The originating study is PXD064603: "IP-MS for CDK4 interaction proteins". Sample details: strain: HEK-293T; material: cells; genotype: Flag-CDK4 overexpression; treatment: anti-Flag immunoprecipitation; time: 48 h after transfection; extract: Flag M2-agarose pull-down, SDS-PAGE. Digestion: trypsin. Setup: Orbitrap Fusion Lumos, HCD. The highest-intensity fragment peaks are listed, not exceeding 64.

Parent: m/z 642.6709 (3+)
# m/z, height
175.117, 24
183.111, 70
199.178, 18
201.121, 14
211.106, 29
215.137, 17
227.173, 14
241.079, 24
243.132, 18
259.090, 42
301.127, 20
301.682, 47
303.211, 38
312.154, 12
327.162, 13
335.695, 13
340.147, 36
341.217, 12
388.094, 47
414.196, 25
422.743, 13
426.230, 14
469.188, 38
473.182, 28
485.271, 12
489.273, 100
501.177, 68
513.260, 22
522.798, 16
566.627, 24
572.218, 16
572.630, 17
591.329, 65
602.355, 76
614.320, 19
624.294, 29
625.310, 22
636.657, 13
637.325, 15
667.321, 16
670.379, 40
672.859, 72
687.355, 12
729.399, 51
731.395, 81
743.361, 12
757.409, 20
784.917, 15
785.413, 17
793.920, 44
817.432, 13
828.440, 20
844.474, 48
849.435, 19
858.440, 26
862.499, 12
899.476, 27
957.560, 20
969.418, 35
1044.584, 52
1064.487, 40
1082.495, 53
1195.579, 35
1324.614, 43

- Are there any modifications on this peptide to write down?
  The answer is yes: cyclisation to pyroglutamate on the N-terminus.

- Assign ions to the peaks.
  175.117 (y1), 303.211 (y2), 489.273 (y4), 602.355 (y5), 301.682 (y5^2), 731.395 (y6), 844.474 (y7), 422.743 (y7^2), 957.560 (y8), 1044.584 (y9), 522.798 (y9^2), 591.329 (y10^2), 672.859 (y11^2), 729.399 (y12^2), 793.920 (y13^2), 858.440 (y14^2), 572.630 (y14^3), 211.106 (b2), 340.147 (b3), 469.188 (b4), 969.418 (b8), 1082.495 (b9), 1195.579 (b10), 1324.614 (b11), 784.917 (y13-H2O^2), 785.413 (y13-NH3^2), 849.435 (y14-H2O^2), 1064.487 (b9-H2O), 183.111 (a2), 312.154 (a3), 636.657 (parent-H2O^3), 199.178 (internal-LL-CO), 201.121 (internal-SL), 215.137 (internal-EL-CO), 227.173 (internal-LL), 241.079 (internal-EE-H2O), 243.132 (internal-EL), 259.090 (internal-EE), 301.127 (internal-YH)

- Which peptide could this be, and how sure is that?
  (-17.03)-QVEELYHSLLELGEKR
Estimated confidence: 0.99